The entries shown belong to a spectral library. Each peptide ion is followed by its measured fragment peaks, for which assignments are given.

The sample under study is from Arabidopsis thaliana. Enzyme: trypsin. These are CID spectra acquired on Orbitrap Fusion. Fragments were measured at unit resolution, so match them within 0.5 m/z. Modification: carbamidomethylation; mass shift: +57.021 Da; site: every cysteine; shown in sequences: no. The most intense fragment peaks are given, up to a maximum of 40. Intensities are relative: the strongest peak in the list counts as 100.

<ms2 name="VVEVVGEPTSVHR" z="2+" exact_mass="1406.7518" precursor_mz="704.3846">
<peak_list>
<p Mz="327.97" height="21"/>
<p Mz="427.23" height="46" assignment="b4"/>
<p Mz="526.34" height="21" assignment="b5"/>
<p Mz="540.79" height="20" assignment="y10^2"/>
<p Mz="589.72" height="26"/>
<p Mz="590.27" height="31"/>
<p Mz="590.83" height="23"/>
<p Mz="596.28" height="15"/>
<p Mz="605.30" height="42" assignment="y11^2"/>
<p Mz="605.69" height="16"/>
<p Mz="628.60" height="14"/>
<p Mz="646.88" height="26"/>
<p Mz="647.37" height="16"/>
<p Mz="650.73" height="36"/>
<p Mz="651.17" height="14"/>
<p Mz="651.92" height="38"/>
<p Mz="667.76" height="16"/>
<p Mz="669.68" height="20"/>
<p Mz="672.28" height="22"/>
<p Mz="677.38" height="15"/>
<p Mz="678.06" height="16"/>
<p Mz="681.81" height="15"/>
<p Mz="683.88" height="21"/>
<p Mz="686.13" height="40"/>
<p Mz="686.60" height="46"/>
<p Mz="687.13" height="67"/>
<p Mz="689.64" height="21"/>
<p Mz="691.42" height="20"/>
<p Mz="692.01" height="28"/>
<p Mz="692.45" height="26"/>
<p Mz="694.76" height="16"/>
<p Mz="695.26" height="52" assignment="prec-18^2"/>
<p Mz="695.75" height="26"/>
<p Mz="696.37" height="85" assignment="y6"/>
<p Mz="825.35" height="22" assignment="y7"/>
<p Mz="882.46" height="100" assignment="y8"/>
<p Mz="883.28" height="32" assignment="y8 isotope"/>
<p Mz="981.34" height="15"/>
<p Mz="981.67" height="22"/>
<p Mz="982.46" height="21"/>
</peak_list>
</ms2>
Match confidence: almost certain

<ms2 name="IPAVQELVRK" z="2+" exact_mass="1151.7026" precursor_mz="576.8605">
<peak_list>
<p Mz="353.27" height="5" assignment="a4"/>
<p Mz="354.97" height="13"/>
<p Mz="381.22" height="3" assignment="b4"/>
<p Mz="456.17" height="5"/>
<p Mz="461.97" height="5"/>
<p Mz="462.92" height="50" assignment="y8-18^2"/>
<p Mz="471.76" height="4" assignment="y8^2"/>
<p Mz="503.81" height="10" assignment="b9^2"/>
<p Mz="504.32" height="4"/>
<p Mz="509.25" height="5" assignment="b5"/>
<p Mz="512.97" height="21"/>
<p Mz="515.38" height="7" assignment="y4"/>
<p Mz="520.49" height="100" assignment="y9^2"/>
<p Mz="533.27" height="3"/>
<p Mz="540.06" height="3"/>
<p Mz="540.75" height="3"/>
<p Mz="541.89" height="7"/>
<p Mz="544.43" height="5"/>
<p Mz="550.56" height="7"/>
<p Mz="558.06" height="5"/>
<p Mz="558.69" height="16"/>
<p Mz="559.04" height="11"/>
<p Mz="559.36" height="8"/>
<p Mz="560.11" height="6"/>
<p Mz="564.60" height="3"/>
<p Mz="567.01" height="5"/>
<p Mz="567.65" height="27" assignment="prec-18^2"/>
<p Mz="568.23" height="29"/>
<p Mz="644.43" height="8" assignment="y5"/>
<p Mz="649.69" height="5"/>
<p Mz="650.24" height="4"/>
<p Mz="706.19" height="4"/>
<p Mz="706.72" height="4"/>
<p Mz="742.44" height="3"/>
<p Mz="762.86" height="4"/>
<p Mz="772.42" height="14" assignment="y6"/>
<p Mz="773.49" height="6" assignment="y6 isotope"/>
<p Mz="850.43" height="3" assignment="b8"/>
<p Mz="871.53" height="5" assignment="y7"/>
<p Mz="942.59" height="10" assignment="y8"/>
</peak_list>
</ms2>
Match confidence: almost certain